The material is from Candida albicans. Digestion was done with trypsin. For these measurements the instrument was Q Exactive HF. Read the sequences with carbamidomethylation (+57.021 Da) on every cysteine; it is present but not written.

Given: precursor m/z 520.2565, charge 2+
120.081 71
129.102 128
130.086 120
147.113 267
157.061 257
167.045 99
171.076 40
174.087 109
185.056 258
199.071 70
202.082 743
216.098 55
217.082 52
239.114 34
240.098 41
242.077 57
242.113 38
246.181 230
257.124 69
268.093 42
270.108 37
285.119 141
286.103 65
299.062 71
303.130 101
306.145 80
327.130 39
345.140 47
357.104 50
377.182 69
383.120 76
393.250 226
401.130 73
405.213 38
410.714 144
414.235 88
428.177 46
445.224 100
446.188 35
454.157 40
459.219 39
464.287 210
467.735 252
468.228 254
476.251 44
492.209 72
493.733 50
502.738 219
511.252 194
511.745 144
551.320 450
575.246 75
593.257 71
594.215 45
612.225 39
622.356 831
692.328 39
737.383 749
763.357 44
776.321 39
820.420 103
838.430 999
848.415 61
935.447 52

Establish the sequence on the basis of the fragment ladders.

Taking the precursor at m/z 520.2565 with its charge of 2+, we get a neutral mass of 1038.498 Da.

Starting from water plus a proton (19.018), the y series reads from the C-terminus:
y1 147.113: +128.095 = K
y2 246.181: +99.068 = V
y3 393.250: +147.069 = F
y4 464.287: +71.037 = A
y5 551.320: +87.033 = S
y6 622.356: +71.036 = A
y7 737.383: +115.027 = D
y8 838.430: +101.047 = T
Taking the last y ion from MH+ leaves 201.08 = a gap that could be N + S

b series (read from the N-terminus; start 1.007, a proton):
b2 202.082: +201.075 = a gap that could be N + S
b3 303.130: +101.048 = T

Result: <gap 201.075>TDASAFVK, incomplete where a mass is shown.

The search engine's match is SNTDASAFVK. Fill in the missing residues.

Gap 201.075 -> SN (201.075)
Calculated mass 1038.498 Da; observed 1038.498 Da.

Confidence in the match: 99%
Fragment ions: {"y8": 838.430, "y6": 622.356, "y7": 737.383, "b2": 202.082, "y5": 551.320, "y1": 147.113, "b2-NH3": 185.056, "y9-NH3++": 468.228, "y9-H2O++": 467.735, "y2": 246.181, "y3": 393.250, "y4": 464.287, "precursor-H2O++": 511.252, "y8-H2O++": 410.714, "precursor-NH3++": 511.745, "b3-H2O": 285.119, "y1-H2O": 129.102, "y1-NH3": 130.086, "a2": 174.087, "y8-H2O": 820.420, "b3": 303.130, "int(SAF)": 306.145, "b4-NH3": 401.130, "imm. F": 120.081, "int(TD-H2O)": 199.071, "int(ASAF)": 377.182, "b3-NH3": 286.103, "int(NT)": 216.098, "int(TD)": 217.082, "y9-NH3": 935.447, "int(DASA)": 345.140, "b8-H2O": 776.321, "int(SAFV)": 405.213}